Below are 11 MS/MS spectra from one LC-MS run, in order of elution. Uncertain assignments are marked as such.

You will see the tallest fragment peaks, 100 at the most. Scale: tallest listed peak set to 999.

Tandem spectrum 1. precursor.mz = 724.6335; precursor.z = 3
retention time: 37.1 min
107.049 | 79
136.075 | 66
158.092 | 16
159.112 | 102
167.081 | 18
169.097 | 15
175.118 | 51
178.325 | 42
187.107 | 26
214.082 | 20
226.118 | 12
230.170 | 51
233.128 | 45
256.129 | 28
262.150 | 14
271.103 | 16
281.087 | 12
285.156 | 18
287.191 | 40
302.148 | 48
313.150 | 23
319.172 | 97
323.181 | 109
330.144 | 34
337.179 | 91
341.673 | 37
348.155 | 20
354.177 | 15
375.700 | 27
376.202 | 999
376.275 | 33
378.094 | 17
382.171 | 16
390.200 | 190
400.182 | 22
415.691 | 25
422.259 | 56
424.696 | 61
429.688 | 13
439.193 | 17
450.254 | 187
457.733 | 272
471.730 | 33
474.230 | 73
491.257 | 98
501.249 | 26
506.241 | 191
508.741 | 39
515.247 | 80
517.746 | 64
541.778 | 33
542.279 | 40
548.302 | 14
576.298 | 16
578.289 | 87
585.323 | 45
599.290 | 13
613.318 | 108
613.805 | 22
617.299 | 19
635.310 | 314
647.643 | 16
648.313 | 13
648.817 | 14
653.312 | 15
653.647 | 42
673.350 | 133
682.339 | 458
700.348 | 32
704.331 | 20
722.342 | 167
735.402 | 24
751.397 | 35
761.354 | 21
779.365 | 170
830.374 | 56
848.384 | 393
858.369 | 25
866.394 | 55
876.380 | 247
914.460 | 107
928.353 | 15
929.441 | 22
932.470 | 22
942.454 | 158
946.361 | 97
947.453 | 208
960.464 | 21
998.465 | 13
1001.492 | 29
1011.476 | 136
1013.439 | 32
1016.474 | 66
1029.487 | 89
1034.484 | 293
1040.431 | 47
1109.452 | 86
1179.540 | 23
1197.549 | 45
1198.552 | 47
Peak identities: 682.339 = b4-H3PO4, 848.384 = y10-H3PO4, 635.310 = y7, 1034.484 = y12-H3PO4, 947.453 = y11-H3PO4, 450.254 = b2, 779.365 = y9, 722.342 = y8, 942.454 = b6-H3PO4, 613.318 = b3, 159.112 = SV-CO internal, 491.257 = y5, 319.172 = y3, 946.361 = y10, 1029.487 = b7-H3PO4, 578.289 = y6, 1109.452 = b7-H2O, 474.230 = y5-NH3, 136.075 = imm(Y), 517.746 = y12-H3PO4^2, 424.696 = y10-H3PO4^2, 422.259 = a2, 230.170 = cleaved tag, 175.118 = y1, 302.148 = y3-NH3, 1198.552 = y13-H3PO4 13C, 1040.431 = b6, 1197.549 = y13-H3PO4, 585.323 = a3, 287.191 = b1, 330.144 = PYS-H2O internal, 187.107 = SV internal, 761.354 = y9-H2O, 704.331 = y8-H2O, 348.155 = PYS internal, 617.299 = y7-H2O, 158.092 = y1-NH3, 928.353 = y10-H2O, 169.097 = SV-H2O internal, 262.150 = y2
Candidate sequences:
* [TMT6plex]-GYYS[Phospho]PYSVS[Phospho]GSGSTAGSR [99%]

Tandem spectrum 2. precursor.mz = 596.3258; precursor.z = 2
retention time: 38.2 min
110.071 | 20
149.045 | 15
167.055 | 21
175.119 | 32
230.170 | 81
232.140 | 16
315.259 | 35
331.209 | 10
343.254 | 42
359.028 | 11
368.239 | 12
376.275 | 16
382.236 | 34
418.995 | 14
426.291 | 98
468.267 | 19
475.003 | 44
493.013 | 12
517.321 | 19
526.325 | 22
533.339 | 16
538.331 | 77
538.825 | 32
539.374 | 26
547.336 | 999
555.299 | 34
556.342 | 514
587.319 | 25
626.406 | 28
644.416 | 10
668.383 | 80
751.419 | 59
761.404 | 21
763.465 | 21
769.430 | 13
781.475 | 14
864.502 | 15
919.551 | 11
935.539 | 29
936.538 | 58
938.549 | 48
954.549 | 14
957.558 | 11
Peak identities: 547.336 = parent-H3PO4^2, 426.291 = b2-H3PO4, 230.170 = cleaved tag, 668.383 = y6, 751.419 = y7-H3PO4, 343.254 = b1, 315.259 = a1, 555.299 = y5, 382.236 = b5-H3PO4^2, 175.119 = y1, 626.406 = b4-H3PO4, 539.374 = b3-H3PO4, 587.319 = parent-H2O^2, 763.465 = b5-H3PO4, 110.071 = imm(H), 468.267 = y4, 232.140 = y2, 919.551 = b7-H3PO4, 331.209 = y3
Candidate sequences:
* [TMT6plex]-IT[Phospho]ISHVGR [99%]

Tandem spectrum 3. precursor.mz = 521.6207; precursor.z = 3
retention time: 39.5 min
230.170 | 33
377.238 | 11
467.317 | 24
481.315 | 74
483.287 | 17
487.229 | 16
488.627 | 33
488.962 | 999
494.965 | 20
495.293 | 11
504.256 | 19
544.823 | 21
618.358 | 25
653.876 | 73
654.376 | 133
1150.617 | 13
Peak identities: 488.962 = parent-H3PO4^3, 481.315 = b4^2, 230.170 = cleaved tag, 544.823 = y7-H3PO4^2, 504.256 = y4-H3PO4, 495.293 = y6-H3PO4^2, 377.238 = b1
Candidate sequences:
* [TMT6plex]-FVQK[TMT6plex]PYS[Phospho]R [90%]

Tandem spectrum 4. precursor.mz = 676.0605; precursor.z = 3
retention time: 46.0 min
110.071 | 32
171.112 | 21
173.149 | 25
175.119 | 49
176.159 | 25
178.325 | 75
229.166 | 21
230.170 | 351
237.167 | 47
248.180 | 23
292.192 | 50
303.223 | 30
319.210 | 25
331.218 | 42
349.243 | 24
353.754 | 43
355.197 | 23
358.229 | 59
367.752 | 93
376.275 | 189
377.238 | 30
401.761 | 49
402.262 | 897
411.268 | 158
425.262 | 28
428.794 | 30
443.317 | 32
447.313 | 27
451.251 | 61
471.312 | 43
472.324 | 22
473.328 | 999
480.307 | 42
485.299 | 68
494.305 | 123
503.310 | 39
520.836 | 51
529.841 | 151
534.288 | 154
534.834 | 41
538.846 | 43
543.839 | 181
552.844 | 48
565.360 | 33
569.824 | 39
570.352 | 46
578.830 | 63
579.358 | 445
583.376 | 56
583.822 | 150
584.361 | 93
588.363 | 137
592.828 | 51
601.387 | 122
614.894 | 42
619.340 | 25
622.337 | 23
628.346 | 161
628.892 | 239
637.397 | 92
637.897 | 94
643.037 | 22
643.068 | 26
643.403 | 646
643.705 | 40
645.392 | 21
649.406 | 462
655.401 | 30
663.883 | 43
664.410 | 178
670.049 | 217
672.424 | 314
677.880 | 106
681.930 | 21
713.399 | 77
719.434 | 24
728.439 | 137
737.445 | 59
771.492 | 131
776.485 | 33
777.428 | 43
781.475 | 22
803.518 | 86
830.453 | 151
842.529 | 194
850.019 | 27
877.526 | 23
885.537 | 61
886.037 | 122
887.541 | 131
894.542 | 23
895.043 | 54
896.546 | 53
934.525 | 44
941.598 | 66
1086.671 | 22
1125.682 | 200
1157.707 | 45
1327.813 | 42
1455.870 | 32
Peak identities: 473.328 = y2, 402.262 = b3-H3PO4^2, 643.403 = parent-H3PO4^3, 579.358 = b7-H3PO4^2, 230.170 = cleaved tag, 672.424 = y4, 628.892 = b8-H3PO4^2, 1125.682 = y9, 842.529 = y6, 376.275 = y1, 543.839 = b6-H3PO4^2, 664.410 = b9-H3PO4^2, 628.346 = b7^2, 534.288 = b5-H2O^2, 583.822 = b6-H2O^2, 728.439 = b10-H3PO4^2, 771.492 = y5, 494.305 = b5-H3PO4^2, 601.387 = y3, 677.880 = b8^2, 367.752 = b2^2, 584.361 = y3-NH3, 803.518 = b3-H3PO4, 713.399 = b9^2, 941.598 = y7, 451.251 = b3^2, 583.376 = y3-H2O, 592.828 = b6^2, 237.167 = y2^2, 1157.707 = b7-H3PO4, 777.428 = b10^2, 1327.813 = b9-H3PO4, 776.485 = y11-H3PO4^2, 1455.870 = b10-H3PO4, 377.238 = b1, 655.401 = y4-NH3, 619.340 = b7-H2O^2, 349.243 = a1, 355.197 = PSVA internal, 1086.671 = b6-H3PO4, 171.112 = VA internal
Candidate sequences:
* [TMT6plex]-FK[TMT6plex]S[Phospho]PSVAVAQPK[TMT6plex] [99%]

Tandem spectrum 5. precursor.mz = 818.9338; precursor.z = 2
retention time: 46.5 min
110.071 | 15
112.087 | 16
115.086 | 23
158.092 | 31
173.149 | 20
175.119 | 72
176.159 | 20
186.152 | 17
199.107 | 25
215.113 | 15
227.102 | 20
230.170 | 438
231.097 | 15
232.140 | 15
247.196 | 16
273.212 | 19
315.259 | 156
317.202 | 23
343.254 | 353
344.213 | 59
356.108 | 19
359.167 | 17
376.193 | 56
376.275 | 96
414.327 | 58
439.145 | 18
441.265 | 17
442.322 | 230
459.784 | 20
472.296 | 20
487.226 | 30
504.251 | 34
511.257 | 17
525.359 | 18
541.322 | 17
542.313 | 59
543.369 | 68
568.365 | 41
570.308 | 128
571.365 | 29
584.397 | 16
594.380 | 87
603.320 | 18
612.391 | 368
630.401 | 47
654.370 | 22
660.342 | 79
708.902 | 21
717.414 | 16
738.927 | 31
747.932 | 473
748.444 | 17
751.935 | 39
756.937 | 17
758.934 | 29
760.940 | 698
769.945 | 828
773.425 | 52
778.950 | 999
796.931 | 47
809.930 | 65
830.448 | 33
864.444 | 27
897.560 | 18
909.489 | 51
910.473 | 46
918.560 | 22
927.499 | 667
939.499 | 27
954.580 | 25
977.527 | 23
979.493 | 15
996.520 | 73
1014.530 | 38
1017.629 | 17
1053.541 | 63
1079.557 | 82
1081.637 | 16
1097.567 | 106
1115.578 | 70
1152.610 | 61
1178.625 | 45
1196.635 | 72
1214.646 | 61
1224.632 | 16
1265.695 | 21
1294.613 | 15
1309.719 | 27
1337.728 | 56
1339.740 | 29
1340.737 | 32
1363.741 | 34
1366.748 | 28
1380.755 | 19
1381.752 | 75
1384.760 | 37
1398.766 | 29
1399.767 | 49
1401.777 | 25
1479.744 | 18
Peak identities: 769.945 = parent-H3PO4^2, 927.499 = y10, 230.170 = cleaved tag, 612.391 = b4-H3PO4, 343.254 = b1, 442.322 = b2, 315.259 = a1, 1097.567 = y12-H3PO4, 660.342 = y7, 996.520 = y11-H3PO4, 175.119 = y1, 1196.635 = y13-H3PO4, 543.369 = b3, 809.930 = parent-H2O^2, 414.327 = a2, 376.193 = y4, 773.425 = y8, 909.489 = y10-H2O, 910.473 = y10-NH3, 504.251 = y5, 830.448 = y9, 158.092 = y1-NH3, 487.226 = y5-NH3, 864.444 = b6, 977.527 = b7, 603.320 = y6, 525.359 = b3-H2O, 359.167 = y4-NH3, 112.087 = imm(R-NH3), 215.113 = y2-NH3, 232.140 = y2, 1294.613 = y13
Candidate sequences:
* [TMT6plex]-LVTS[Phospho]PGLGVQGSGR [98%]

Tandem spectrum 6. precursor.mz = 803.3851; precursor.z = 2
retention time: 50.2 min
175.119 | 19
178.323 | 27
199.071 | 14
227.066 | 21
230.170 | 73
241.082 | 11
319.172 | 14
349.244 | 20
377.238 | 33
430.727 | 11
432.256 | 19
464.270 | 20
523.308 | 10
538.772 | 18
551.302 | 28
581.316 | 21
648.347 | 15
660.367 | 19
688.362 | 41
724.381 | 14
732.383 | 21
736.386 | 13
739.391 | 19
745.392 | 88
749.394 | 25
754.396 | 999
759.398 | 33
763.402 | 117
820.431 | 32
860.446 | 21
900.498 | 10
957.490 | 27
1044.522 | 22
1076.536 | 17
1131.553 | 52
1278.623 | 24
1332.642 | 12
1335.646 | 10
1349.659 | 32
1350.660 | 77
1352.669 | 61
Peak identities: 754.396 = parent-H3PO4^2, 230.170 = cleaved tag, 1131.553 = y11-H3PO4, 688.362 = b4, 377.238 = b1, 759.398 = b5, 820.431 = y8-H3PO4, 551.302 = b3, 957.490 = y9-H3PO4, 749.394 = y7-H3PO4, 1044.522 = y10-H3PO4, 860.446 = b6, 464.270 = b2, 349.244 = a1, 175.119 = y1, 432.256 = y4, 660.367 = a4, 538.772 = b8-H3PO4^2, 1076.536 = b8-H3PO4, 648.347 = y6-H3PO4, 319.172 = y3, 430.727 = b6^2, 523.308 = a3
Candidate sequences:
* [TMT6plex]-FSSHATFS[Phospho]LSGR [99%]

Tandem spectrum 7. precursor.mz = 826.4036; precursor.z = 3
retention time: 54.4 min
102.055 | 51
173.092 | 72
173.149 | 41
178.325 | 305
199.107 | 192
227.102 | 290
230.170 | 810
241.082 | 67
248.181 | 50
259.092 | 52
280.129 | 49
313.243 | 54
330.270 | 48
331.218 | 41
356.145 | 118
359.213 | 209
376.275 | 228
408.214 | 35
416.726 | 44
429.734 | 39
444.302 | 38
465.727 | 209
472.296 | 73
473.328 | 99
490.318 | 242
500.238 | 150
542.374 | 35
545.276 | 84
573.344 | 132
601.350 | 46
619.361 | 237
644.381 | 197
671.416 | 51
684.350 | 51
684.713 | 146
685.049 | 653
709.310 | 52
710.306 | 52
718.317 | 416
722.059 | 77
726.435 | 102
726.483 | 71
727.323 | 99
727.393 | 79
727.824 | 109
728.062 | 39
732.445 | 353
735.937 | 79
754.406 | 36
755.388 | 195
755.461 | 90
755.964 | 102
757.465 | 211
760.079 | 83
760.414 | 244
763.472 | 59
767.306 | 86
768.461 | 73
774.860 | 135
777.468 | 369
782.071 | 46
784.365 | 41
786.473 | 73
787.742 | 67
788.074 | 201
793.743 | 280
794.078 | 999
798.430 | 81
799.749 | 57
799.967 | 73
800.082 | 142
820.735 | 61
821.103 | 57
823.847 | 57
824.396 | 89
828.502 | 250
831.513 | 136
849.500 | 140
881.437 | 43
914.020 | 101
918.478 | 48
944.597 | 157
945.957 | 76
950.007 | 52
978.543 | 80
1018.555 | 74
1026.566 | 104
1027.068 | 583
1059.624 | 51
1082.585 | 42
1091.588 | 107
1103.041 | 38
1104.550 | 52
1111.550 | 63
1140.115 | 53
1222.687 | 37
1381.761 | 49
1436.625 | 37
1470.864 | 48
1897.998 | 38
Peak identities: 230.170 = cleaved tag, 718.317 = b11-H3PO4^2, 732.445 = y4, 793.743 = parent-H3PO4^3, 490.318 = y2, 619.361 = y3, 376.275 = y1, 465.727 = b6^2, 359.213 = b1, 944.597 = y6, 500.238 = b7-H3PO4^2, 831.513 = y5, 774.860 = b12-H3PO4^2, 824.396 = b13-H3PO4^2, 767.306 = b11^2, 545.276 = b3, 823.847 = b12^2, 102.055 = imm(E), 684.350 = b4-NH3, 1059.624 = y7, 601.350 = y3-H2O, 331.218 = a1, 1222.687 = y8, 408.214 = b5^2
Candidate sequences:
* [TMT6plex]-EADRNDS[Phospho]GTYDLVLENK[TMT6plex] [98%]

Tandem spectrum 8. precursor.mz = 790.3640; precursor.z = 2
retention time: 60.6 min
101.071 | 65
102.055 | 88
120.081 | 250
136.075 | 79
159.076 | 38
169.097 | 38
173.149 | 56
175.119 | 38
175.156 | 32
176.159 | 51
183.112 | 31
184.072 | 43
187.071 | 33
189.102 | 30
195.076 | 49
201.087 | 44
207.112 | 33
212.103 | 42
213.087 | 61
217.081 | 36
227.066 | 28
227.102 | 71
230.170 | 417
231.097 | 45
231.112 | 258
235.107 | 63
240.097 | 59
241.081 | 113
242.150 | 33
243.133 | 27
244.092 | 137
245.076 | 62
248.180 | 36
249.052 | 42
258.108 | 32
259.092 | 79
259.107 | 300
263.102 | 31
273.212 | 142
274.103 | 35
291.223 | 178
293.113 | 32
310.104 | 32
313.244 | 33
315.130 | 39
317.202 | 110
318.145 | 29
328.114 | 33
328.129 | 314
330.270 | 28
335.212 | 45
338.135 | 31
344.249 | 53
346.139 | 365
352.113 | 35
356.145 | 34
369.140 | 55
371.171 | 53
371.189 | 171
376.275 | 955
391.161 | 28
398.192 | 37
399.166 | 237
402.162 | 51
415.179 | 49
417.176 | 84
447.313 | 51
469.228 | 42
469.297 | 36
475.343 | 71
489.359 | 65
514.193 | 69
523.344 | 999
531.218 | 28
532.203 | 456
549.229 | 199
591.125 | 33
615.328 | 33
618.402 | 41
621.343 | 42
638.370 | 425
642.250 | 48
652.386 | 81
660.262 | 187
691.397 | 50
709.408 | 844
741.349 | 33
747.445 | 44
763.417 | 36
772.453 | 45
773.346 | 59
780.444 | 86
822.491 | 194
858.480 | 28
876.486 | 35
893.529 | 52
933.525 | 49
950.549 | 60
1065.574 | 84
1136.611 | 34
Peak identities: 523.344 = y2, 376.275 = y1, 709.408 = y4, 532.203 = b5-H3PO4, 638.370 = y3, 230.170 = cleaved tag, 346.139 = b3-H3PO4, 259.107 = b2-H2O, 120.081 = imm(F), 822.491 = y5, 660.262 = b6-H3PO4, 244.092 = DQ internal, 102.055 = a1, 417.176 = b4-H3PO4, 1065.574 = y7, 101.071 = imm(Q), 235.107 = DF-CO internal, 950.549 = y6, 773.346 = b7-H3PO4, 691.397 = y4-H2O, 933.525 = y6-NH3, 621.343 = y3-NH3, 315.130 = ADQ internal, 159.076 = AD-CO internal, 1136.611 = y8, 187.071 = AD internal, 242.150 = QI internal, 263.102 = DF internal
Candidate sequences:
* [Acetyl]-SFS[Phospho]ADQIADFK[TMT6plex] [70%]
* [Acetyl]-S[Phospho]FSADQIADFK[TMT6plex] [30%]
These differ only in where the modification sits.

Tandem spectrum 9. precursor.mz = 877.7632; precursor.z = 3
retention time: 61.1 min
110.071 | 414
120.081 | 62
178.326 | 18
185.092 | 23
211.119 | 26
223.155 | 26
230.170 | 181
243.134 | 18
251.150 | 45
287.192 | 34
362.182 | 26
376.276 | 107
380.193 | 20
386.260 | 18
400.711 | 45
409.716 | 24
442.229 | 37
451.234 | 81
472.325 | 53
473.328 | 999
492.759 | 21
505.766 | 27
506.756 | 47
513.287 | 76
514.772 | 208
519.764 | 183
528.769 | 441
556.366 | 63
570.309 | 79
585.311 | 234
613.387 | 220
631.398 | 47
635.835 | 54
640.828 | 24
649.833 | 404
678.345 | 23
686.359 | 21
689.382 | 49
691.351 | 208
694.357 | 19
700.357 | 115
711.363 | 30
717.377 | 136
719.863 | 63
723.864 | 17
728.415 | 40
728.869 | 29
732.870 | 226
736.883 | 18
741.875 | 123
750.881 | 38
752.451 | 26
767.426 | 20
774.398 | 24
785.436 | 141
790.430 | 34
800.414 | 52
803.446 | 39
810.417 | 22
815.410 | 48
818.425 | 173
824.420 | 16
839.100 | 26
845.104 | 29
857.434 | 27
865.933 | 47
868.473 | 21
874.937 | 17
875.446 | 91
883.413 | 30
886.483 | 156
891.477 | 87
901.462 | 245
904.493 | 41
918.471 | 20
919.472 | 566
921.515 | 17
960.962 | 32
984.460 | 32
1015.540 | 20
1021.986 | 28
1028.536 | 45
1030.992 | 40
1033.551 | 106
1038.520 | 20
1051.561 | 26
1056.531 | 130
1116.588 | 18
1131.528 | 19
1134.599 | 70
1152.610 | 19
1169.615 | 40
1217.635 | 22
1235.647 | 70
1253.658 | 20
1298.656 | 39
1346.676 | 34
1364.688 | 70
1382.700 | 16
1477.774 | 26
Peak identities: 473.328 = y2, 919.472 = b7, 528.769 = b8^2, 110.071 = imm(H), 649.833 = b10^2, 901.462 = b7-H2O, 585.311 = b9^2, 613.387 = y4-H3PO4, 691.351 = b11-H2O^2, 519.764 = b8-H2O^2, 230.170 = cleaved tag, 818.425 = b6, 886.483 = y7-H3PO4, 785.436 = y6-H3PO4, 717.377 = b5, 1056.531 = b8, 741.875 = b12-H2O^2, 700.357 = b11^2, 376.276 = y1, 1033.551 = y8-H3PO4, 891.477 = a7, 570.309 = b4, 513.287 = b3, 1235.647 = y10-H3PO4, 1364.688 = y11-H3PO4, 1134.599 = y9-H3PO4, 556.366 = y3-H3PO4, 120.081 = imm(F), 800.414 = b6-H2O, 689.382 = a5, 815.410 = b13-H2O^2, 865.933 = b14-H2O^2, 1028.536 = a8, 251.150 = HL internal, 1030.992 = b18-H3PO4^2, 728.415 = y5-H3PO4, 1169.615 = b9, 1298.656 = b10, 750.881 = b12^2, 790.430 = a6, 287.192 = b1, 960.962 = b16^2, 984.460 = y7, 883.413 = y6, 711.363 = y4, 845.104 = parent-H3PO4^3, 362.182 = HLE-H2O internal, 1477.774 = y12-H3PO4, 223.155 = HL-CO internal, 640.828 = b10-H2O^2, 1038.520 = b8-H2O, 380.193 = HLE internal, 1131.528 = y8, 243.134 = LE internal, 874.937 = b14^2, 824.420 = b13^2
Candidate sequences:
* [TMT6plex]-GPEGFTTHLETTFTGDGT[Phospho]PK[TMT6plex] [99%]

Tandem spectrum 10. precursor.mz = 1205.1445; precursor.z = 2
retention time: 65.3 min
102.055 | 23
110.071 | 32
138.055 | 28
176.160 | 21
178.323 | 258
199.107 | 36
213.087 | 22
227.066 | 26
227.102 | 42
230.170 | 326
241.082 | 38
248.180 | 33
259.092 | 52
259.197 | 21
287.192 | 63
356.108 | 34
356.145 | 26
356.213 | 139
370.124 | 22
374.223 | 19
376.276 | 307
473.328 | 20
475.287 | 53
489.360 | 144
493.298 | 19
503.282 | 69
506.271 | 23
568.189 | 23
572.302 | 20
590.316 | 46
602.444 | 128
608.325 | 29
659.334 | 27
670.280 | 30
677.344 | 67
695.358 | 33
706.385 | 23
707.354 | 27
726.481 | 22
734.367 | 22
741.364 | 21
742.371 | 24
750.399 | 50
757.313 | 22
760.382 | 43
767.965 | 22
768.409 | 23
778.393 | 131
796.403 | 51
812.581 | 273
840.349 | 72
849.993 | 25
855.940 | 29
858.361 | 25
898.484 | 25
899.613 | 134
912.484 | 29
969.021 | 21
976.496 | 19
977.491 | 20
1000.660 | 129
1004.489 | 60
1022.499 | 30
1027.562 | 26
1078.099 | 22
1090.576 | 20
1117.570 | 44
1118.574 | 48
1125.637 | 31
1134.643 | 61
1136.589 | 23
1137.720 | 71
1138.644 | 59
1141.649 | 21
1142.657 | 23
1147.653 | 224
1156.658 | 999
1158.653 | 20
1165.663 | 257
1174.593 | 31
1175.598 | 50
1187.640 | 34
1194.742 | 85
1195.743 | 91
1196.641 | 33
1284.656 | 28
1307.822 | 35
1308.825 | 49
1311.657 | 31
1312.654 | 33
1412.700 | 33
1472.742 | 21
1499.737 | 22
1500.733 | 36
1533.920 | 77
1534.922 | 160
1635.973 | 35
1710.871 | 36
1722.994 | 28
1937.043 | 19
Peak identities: 230.170 = cleaved tag, 376.276 = y1, 812.581 = y5, 489.360 = y2, 356.213 = b2-H2O, 899.613 = y6, 778.393 = b6-H3PO4, 1000.660 = y7, 602.444 = y3, 1195.743 = y9 13C, 1194.742 = y9, 1533.920 = y12, 1137.720 = y8, 503.282 = b3-H2O, 677.344 = b5-H2O, 287.192 = b1, 1004.489 = b8-H3PO4, 1308.825 = y10 13C, 1118.574 = b9-H3PO4 13C, 590.316 = b4-H2O, 1117.570 = b9-H3PO4, 1500.733 = b13-H3PO4 13C, 1307.822 = y10, 1312.654 = b11-H3PO4 13C, 1412.700 = b12-H3PO4, 1196.641 = parent-NH3^2, 695.358 = b5, 110.071 = imm(H), 1174.593 = b10-H3PO4, 1311.657 = b11-H3PO4, 608.325 = b4, 858.361 = b6-H2O, 102.055 = imm(E), 1499.737 = b13-H3PO4, 259.197 = a1, 493.298 = a3, 374.223 = b2
Candidate sequences:
* [TMT6plex]-GSFSST[Phospho]PELGHTSPLLLK[TMT6plex] [45%]
* [TMT6plex]-GS[Phospho]FSSTPELGHTSPLLLK[TMT6plex] [35%]
* [TMT6plex]-GSFSS[Phospho]TPELGHTSPLLLK[TMT6plex] [10%]
These differ only in where the modification sits.

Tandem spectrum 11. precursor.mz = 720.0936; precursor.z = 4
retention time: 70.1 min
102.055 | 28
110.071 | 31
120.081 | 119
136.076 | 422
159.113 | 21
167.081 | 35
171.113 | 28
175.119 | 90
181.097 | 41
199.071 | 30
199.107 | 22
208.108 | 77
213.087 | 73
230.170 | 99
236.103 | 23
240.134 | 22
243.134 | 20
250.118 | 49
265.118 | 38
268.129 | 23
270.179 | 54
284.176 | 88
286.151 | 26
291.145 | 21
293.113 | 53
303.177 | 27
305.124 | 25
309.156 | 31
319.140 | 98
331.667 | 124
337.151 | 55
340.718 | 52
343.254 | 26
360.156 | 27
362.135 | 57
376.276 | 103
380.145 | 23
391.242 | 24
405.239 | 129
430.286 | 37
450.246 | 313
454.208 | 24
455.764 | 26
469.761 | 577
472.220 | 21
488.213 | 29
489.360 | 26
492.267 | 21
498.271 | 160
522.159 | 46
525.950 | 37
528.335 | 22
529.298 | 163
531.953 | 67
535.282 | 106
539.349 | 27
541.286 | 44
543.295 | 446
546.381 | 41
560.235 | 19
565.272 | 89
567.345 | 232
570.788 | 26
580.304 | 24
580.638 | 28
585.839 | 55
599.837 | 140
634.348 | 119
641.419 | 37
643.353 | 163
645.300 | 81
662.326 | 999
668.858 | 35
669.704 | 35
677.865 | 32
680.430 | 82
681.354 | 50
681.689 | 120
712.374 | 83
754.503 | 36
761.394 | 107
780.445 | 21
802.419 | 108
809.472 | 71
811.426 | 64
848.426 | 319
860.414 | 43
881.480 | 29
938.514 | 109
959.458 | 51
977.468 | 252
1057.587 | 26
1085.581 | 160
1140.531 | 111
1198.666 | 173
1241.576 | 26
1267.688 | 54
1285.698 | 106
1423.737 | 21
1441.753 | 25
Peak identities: 662.326 = y5, 469.761 = b6^2, 543.295 = b7^2, 136.076 = imm(Y), 848.426 = y7, 450.246 = y3, 977.468 = y8, 567.345 = b3, 1198.666 = b8, 643.353 = b9^2, 1085.581 = b7, 599.837 = b8^2, 405.239 = b5^2, 331.667 = y5^2, 634.348 = b9-H2O^2, 120.081 = imm(F), 1140.531 = y9, 938.514 = b6, 761.394 = y6, 1285.698 = b9, 230.170 = cleaved tag, 175.119 = y1, 565.272 = y4, 284.176 = b3^2, 680.430 = b4, 645.300 = y5-NH3, 213.087 = PD internal, 809.472 = b5, 362.135 = YES-H2O internal, 1267.688 = b9-H2O, 293.113 = YE internal, 340.718 = b4^2, 959.458 = y8-H2O, 860.414 = b13-H2O^2, 181.097 = PT-H2O internal, 265.118 = TY internal, 430.286 = b2, 677.865 = b10-H2O^2, 110.071 = imm(H), 488.213 = PDFQ internal, 171.113 = PT-CO internal, 102.055 = imm(E), 360.156 = PDF internal, 539.349 = a3, 303.177 = y2, 1241.576 = y10, 286.151 = y2-NH3, 1057.587 = a7, 343.254 = b1, 1441.753 = b11-H3PO4, 380.145 = YES internal, 199.107 = PT internal, 243.134 = IE internal
Candidate sequences:
* [TMT6plex]-LSHIEEFISSS[Phospho]PTYESVPDFQR [50%]
* [TMT6plex]-LSHIEEFISS[Phospho]SPTYESVPDFQR [45%]
These differ only in where the modification sits.

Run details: Organism(s): Mus musculus. Sample conditions: strain: C57BL/6J; material: quadriceps muscle; extract: TiO2 phosphopeptide enrichment (acetyl-lysine flow-through); sex: female; mixed groups: young, aged, aged + Corylin, pooled reference. enzyme=trypsin. The spectra were recorded on Orbitrap Fusion Lumos.